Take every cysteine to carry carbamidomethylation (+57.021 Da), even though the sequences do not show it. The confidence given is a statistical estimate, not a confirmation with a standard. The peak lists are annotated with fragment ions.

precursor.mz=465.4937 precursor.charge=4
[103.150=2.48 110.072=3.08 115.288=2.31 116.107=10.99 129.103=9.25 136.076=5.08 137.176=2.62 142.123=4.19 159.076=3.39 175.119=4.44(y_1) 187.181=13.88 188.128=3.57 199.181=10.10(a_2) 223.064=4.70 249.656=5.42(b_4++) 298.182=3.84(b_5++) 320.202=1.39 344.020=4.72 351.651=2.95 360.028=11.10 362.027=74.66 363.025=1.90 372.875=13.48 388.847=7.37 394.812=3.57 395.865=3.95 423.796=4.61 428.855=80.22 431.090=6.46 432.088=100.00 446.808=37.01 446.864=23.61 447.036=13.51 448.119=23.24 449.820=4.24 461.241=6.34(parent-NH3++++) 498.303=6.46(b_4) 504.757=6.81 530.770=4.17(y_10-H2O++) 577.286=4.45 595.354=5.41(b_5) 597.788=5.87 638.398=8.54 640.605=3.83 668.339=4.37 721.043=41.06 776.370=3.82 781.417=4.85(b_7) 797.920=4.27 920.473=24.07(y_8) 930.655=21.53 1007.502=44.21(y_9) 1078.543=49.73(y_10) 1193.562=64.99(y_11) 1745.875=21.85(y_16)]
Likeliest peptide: LLRDPADASGTRWASSR (near certain)
Modifications: none
Formula: C78H127N27O26
Mass error: +0.6 ppm
Matched intensity: 30%
Cleavages seen: 8 of 16
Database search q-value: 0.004
Protein: Secretogranin-1 (Chgb, P16014)
Residues: 85-101
Protein's organism: Mus musculus

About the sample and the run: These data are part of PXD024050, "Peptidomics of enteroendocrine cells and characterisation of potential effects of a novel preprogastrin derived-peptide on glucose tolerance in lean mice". Material from Mus musculus was analysed. The peptides under study were measured in the absence of a protease digestion step. The measurements were made on Q Exactive.